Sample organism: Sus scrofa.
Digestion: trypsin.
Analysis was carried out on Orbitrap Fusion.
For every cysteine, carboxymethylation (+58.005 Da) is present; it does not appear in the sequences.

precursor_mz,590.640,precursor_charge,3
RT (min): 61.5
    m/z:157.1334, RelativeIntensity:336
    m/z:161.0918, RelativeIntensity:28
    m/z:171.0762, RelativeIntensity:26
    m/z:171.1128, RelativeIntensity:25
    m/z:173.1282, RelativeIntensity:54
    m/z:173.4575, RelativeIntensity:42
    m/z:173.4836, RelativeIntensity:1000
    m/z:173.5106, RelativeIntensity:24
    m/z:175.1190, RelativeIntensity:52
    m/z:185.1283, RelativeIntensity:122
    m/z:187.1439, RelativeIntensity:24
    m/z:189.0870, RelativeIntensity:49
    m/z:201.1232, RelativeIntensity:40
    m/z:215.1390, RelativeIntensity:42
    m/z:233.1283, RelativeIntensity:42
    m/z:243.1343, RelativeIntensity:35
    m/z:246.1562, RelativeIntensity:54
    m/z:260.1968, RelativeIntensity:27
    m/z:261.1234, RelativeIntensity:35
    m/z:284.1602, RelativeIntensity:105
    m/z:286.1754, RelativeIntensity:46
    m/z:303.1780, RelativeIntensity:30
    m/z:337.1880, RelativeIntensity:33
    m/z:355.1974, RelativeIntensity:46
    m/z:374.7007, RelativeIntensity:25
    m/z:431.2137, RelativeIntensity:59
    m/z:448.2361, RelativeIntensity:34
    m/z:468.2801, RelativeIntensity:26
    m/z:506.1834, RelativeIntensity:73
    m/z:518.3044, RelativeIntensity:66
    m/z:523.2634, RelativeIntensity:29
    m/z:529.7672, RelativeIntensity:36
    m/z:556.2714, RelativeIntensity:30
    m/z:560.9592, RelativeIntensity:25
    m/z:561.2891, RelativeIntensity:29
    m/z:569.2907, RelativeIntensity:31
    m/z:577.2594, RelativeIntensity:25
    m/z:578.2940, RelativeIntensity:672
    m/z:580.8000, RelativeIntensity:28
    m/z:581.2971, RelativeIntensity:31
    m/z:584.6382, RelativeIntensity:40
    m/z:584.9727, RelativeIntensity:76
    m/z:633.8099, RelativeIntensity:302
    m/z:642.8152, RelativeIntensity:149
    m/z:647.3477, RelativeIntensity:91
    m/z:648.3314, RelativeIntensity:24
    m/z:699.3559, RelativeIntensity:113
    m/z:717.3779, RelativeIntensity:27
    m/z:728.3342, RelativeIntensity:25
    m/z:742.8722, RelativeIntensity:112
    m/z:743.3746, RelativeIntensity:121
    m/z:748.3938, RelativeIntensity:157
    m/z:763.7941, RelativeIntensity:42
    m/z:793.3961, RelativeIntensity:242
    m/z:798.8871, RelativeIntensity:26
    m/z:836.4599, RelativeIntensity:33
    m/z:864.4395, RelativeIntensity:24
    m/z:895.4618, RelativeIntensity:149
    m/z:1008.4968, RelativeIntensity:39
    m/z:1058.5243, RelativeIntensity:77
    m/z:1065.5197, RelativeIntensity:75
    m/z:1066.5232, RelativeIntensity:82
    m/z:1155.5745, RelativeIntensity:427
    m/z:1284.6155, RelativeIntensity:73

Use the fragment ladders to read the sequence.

From precursor m/z 590.640 and charge 3+, the neutral mass comes to 1768.898 Da.

In the y series, reading runs from the C-terminus and begins at water plus a proton (19.018):
y1 175.1190: +156.1012 = R
y2 246.1562: +71.0372 = A
y3 303.1780: +57.0218 = G
y5 518.3044: +215.1264 = a gap that could be K + S
y6 647.3477: +129.0433 = E
y7 748.3938: +101.0461 = T
y8 895.4618: +147.0680 = F
y9 1058.5243: +163.0625 = Y
y10 1155.5745: +97.0502 = P
y11 1284.6155: +129.0410 = E
Step from the final y ion to the whole peptide (MH+): 485.29 = a stretch of undetermined residues

Reading the b ions from the N-terminus, with a proton (1.007) as the start:
b2 185.1283: +184.1210 = a gap that could be A + L/I
b3 286.1754: +101.0471 = T

Joining the ladders at b 286.1754 and y 1284.6155: 200.12 = a gap that could be L/I + S, or T + V

From these steps alone: [184.1210 Da]T[200.12 Da]EPYFTE[215.1264 Da]GAR.

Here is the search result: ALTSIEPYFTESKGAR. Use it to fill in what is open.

Gap 184.1210 -> AL (184.121)
Gap 200.12 -> SI (200.116)
Gap 215.1264 -> SK (215.127)
The whole peptide comes to 1768.900 Da, against 1768.898 measured.

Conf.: confident, 99%
Peak assignments: {"157.1334": "a2", "161.0918": "int(TS-CO)", "171.0762": "int(TS-H2O)", "173.1282": "int(SI-CO)", "175.1190": "y1", "185.1283": "b2", "187.1439": "int(LT-CO)", "189.0870": "int(TS)", "201.1232": "int(SI)", "215.1390": "int(LT)", "233.1283": "int(PY-CO)", "243.1343": "int(IE)", "246.1562": "y2", "261.1234": "int(PY)", "286.1754": "b3", "303.1780": "y3", "355.1974": "b4-H2O", "374.7007": "y7++", "431.2137": "int(TSIE)", "448.2361": "y8++", "468.2801": "b5-H2O", "518.3044": "y5", "529.7672": "y9++", "569.2907": "y10-H2O++", "578.2940": "y10++", "584.6382": "precursor-H2O+++", "584.9727": "precursor-H2O+++ isotope", "633.8099": "y11-H2O++", "642.8152": "y11++", "647.3477": "y6", "699.3559": "y12++", "742.8722": "y13++", "743.3746": "y13++ isotope", "748.3938": "y7", "793.3961": "y14++", "895.4618": "y8", "1058.5243": "y9", "1155.5745": "y10", "1284.6155": "y11"}